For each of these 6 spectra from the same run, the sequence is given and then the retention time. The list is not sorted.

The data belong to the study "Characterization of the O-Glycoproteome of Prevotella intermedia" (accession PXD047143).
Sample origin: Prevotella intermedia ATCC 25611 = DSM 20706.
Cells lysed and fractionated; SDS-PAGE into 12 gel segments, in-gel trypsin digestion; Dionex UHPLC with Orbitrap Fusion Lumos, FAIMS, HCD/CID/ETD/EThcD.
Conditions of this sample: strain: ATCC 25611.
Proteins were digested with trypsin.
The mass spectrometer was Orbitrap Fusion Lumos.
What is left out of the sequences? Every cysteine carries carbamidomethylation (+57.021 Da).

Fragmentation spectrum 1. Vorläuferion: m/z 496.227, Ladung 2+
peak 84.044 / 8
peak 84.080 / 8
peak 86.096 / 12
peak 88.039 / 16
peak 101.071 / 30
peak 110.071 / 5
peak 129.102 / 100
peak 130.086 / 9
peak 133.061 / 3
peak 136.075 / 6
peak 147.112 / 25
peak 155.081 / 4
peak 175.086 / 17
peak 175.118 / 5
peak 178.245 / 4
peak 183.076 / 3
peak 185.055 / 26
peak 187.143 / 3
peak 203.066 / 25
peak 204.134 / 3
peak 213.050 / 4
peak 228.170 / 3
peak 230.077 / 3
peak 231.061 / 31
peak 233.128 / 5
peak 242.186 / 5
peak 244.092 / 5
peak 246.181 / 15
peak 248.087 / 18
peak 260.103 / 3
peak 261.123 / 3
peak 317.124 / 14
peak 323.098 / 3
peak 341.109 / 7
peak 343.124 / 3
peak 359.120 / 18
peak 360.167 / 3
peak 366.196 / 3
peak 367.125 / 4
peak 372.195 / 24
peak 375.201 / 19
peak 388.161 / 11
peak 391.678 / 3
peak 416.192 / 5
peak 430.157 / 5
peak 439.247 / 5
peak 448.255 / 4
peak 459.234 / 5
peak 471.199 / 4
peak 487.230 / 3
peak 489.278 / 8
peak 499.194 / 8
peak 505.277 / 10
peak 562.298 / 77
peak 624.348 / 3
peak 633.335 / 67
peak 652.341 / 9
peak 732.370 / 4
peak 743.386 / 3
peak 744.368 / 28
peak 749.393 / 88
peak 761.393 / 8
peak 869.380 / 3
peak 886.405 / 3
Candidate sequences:
* DDQAGGW(ox)VK	0.90
Annotated peaks:
- y1, 147.112
- y2, 246.181
- y3, 448.255
- y4, 505.277
- y5, 562.298
- y6, 633.335
- y7, 761.393
- b2, 231.061
- b3, 359.120
- b4, 430.157
- y1-18, 129.102
- y1-17, 130.086
- y2-18, 228.170
- y7-17, 744.368
- b2-18, 213.050
- b3-18, 341.109
- a1, 88.039
- a2, 203.066
- int(DQ), 244.092
- int(GW(ox)), 260.103
- int(GGW(ox)), 317.124
- int(AGGW(ox)), 388.161
- int(GGW(ox)V), 416.192
- imm(Q-17), 84.044
- imm(K-17), 84.080
- imm(Q), 101.071
Eluted at 24.4 min

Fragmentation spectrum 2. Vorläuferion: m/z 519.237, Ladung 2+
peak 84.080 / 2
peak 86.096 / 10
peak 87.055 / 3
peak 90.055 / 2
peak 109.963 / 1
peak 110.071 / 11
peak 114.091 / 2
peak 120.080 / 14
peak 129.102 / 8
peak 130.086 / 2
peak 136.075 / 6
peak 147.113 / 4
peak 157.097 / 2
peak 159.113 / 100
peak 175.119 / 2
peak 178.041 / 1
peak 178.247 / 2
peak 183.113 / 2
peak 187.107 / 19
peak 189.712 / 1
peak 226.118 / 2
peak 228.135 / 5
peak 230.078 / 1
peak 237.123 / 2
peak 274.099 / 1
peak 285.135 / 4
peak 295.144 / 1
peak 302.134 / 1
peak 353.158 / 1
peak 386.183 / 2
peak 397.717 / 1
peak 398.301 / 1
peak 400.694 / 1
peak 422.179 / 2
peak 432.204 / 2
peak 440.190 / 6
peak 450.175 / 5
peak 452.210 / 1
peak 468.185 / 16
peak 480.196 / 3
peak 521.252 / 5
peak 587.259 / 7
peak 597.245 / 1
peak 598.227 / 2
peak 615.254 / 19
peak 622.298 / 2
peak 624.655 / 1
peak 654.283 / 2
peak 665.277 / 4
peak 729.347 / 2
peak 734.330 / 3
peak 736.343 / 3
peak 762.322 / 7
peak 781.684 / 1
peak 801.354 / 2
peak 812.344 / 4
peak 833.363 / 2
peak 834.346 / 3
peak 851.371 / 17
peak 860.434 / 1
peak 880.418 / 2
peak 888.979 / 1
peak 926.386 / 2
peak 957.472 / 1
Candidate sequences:
* SVDNTHFFA	0.99
Annotated peaks:
- y1, 90.055
- y2, 237.123
- y4, 521.252
- y5, 622.298
- y6, 736.343
- y7, 851.371
- b2, 187.107
- b3, 302.134
- b6, 654.283
- b7, 801.354
- y7-18, 833.363
- y7-17, 834.346
- a2, 159.113
- int(DN), 230.078
- int(HF), 285.135
- int(FF), 295.144
- int(NTH), 353.158
- int(THF), 386.183
- int(HFF), 432.204
- int(DNTH), 468.185
- imm(N), 87.055
- imm(H), 110.071
- imm(F), 120.080
Eluted at 35.0 min

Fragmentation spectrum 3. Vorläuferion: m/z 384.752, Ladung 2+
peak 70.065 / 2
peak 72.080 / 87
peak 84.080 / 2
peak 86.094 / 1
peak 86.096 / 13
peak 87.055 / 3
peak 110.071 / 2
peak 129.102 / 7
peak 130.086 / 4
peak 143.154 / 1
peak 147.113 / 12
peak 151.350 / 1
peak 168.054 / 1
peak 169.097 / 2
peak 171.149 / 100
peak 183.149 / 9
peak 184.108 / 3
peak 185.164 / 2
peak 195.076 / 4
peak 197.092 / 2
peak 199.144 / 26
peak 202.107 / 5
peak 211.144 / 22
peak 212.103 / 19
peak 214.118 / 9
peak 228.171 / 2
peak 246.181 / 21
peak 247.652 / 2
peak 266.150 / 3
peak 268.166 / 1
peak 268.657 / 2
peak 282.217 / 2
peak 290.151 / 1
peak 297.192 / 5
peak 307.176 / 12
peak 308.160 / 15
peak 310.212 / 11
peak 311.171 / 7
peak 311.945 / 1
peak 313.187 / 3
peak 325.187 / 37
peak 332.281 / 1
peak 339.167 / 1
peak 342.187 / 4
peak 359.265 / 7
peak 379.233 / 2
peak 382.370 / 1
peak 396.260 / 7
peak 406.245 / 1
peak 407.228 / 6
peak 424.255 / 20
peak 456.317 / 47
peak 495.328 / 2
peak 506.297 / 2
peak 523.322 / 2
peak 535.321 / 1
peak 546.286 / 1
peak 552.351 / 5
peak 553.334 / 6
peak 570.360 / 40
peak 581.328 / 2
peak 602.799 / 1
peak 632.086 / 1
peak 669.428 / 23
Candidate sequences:
* VVNPLVK	0.99
Annotated peaks:
- y1, 147.113
- y2, 246.181
- y3, 359.265
- y4, 456.317
- y5, 570.360
- y6, 669.428
- b2, 199.144
- b3, 313.187
- b5, 523.322
- y1-18, 129.102
- y1-17, 130.086
- y2-18, 228.171
- y5-17, 553.334
- b5-17, 506.297
- a2, 171.149
- a5, 495.328
- int(PL-28), 183.149
- int(NP-28), 184.108
- int(PL), 211.144
- int(NP), 212.103
- int(VN), 214.118
- int(PLV), 310.212
- int(VNP), 311.171
- int(NPL), 325.187
- int(VNPL), 424.255
- imm(P), 70.065
- imm(V), 72.080
- imm(K-17), 84.080
- imm(L/I), 86.096
- imm(N), 87.055
Eluted at 28.6 min

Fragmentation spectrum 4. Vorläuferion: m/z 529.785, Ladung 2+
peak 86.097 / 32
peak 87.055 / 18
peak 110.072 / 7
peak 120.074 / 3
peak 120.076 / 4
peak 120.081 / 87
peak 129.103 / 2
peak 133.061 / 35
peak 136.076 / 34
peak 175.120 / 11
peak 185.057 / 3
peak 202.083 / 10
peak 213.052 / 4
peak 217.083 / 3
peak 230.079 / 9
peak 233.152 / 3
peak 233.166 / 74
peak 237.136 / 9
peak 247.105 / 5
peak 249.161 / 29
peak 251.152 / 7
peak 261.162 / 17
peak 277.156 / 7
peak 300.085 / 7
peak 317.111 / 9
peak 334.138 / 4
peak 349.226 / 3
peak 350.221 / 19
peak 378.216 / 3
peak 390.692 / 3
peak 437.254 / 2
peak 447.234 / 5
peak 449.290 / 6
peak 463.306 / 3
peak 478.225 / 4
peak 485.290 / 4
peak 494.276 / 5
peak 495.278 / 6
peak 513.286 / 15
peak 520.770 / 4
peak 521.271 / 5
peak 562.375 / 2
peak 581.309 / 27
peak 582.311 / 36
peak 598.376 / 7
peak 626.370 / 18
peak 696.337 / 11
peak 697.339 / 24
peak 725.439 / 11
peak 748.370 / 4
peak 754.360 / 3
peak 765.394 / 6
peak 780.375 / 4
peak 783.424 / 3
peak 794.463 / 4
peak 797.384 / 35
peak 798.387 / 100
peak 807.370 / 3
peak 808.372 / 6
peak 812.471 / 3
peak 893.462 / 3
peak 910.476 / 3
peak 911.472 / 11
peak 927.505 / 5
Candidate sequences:
* YIVHLVSNN	0.99
Annotated peaks:
- y1, 133.061
- y2, 247.105
- y3, 334.138
- b2, 277.156
- b4, 513.286
- b5, 626.370
- b6, 725.439
- b7, 812.471
- y2-17, 230.079
- y3-17, 317.111
- y7-17, 765.394
- b4-18, 495.278
- b7-18, 794.463
- a2, 249.161
- a4, 485.290
- a5, 598.376
- precursor-17^2+, 521.271
- int(IVH), 350.221
- int(HLVS), 437.254
- int(VHLV), 449.290
- int(IVHL), 463.306
- imm(L/I), 86.097
- imm(N), 87.055
- imm(H), 110.072
- imm(Y), 136.076
Eluted at 33.6 min

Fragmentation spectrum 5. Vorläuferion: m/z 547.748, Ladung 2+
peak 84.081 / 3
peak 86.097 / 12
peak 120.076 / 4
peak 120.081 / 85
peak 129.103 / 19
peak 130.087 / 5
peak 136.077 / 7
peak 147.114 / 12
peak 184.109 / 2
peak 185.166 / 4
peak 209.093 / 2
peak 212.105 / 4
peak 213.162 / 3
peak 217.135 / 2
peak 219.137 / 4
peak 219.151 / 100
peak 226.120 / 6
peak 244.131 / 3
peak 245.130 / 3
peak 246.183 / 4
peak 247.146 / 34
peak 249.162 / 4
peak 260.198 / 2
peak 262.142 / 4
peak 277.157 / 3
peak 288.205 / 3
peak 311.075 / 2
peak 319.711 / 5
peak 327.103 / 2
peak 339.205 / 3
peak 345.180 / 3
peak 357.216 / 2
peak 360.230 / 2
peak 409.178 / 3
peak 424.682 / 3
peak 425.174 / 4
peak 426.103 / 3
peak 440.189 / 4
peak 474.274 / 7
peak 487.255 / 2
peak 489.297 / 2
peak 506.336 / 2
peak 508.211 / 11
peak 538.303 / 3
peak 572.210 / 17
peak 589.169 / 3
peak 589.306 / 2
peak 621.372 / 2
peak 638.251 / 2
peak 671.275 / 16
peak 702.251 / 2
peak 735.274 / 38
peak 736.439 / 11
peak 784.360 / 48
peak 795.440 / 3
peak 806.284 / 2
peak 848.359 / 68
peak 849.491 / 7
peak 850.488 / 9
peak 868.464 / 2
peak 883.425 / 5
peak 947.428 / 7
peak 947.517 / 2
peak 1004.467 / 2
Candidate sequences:
* FVLYM(ox)M(diox)DK	0.90
Annotated peaks:
- y1, 147.114
- y2, 262.142
- y3, 425.174
- y4, 572.210
- y5, 735.274
- y6, 848.359
- y6^2+, 424.682
- y7, 947.428
- b2, 247.146
- b3, 360.230
- y1-18, 129.103
- y1-17, 130.087
- y2-18, 244.131
- y4-64, 508.211
- y5-64, 671.275
- y6-64, 784.360
- y7-64, 883.425
- a2, 219.151
- int(VL-28), 185.166
- int(VL), 213.162
- int(LY-28), 249.162
- int(LY), 277.157
- int(M(ox)M(diox)), 311.075
- int(M(ox)M(diox)D), 426.103
- int(YM(ox)M(diox)D), 589.169
- imm(K-17), 84.081
- imm(L/I), 86.097
- imm(F), 120.081
- imm(Y), 136.077
Eluted at 34.4 min

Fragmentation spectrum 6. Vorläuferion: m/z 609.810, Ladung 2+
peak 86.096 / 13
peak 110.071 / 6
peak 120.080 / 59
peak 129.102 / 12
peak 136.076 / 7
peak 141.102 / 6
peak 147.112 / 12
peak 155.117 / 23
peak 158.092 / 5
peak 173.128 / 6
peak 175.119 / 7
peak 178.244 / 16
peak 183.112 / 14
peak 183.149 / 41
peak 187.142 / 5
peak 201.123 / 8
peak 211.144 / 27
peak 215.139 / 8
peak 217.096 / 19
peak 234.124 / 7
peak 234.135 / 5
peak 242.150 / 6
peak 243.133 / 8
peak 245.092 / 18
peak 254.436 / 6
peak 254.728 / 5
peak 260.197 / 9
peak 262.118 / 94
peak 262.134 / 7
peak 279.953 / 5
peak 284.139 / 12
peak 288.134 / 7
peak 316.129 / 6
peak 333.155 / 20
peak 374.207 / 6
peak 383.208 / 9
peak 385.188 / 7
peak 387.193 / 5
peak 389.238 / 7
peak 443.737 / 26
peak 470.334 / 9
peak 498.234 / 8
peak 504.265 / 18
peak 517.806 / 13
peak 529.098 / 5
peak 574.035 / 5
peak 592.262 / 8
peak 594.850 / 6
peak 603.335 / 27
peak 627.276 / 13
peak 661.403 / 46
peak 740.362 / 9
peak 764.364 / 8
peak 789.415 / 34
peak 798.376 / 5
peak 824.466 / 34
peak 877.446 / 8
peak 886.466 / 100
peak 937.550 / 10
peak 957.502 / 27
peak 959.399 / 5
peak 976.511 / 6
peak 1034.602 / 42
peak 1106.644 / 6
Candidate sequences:
* FNAPWVDELK	0.99
Annotated peaks:
- y1, 147.112
- y2, 260.197
- y3, 389.238
- y4, 504.265
- y5, 603.335
- y6, 789.415
- y7, 886.466
- y7^2+, 443.737
- y8, 957.502
- b2, 262.118
- b3, 333.155
- y1-18, 129.102
- b2-17, 245.092
- b3-17, 316.129
- a2, 234.124
- int(EL-28), 215.139
- int(EL), 243.133
- int(PW), 284.139
- int(PWV), 383.208
- int(PWVD), 498.234
- int(PWVDE), 627.276
- int(PWVDEL), 740.362
- imm(L/I), 86.096
- imm(F), 120.080
Eluted at 45.2 min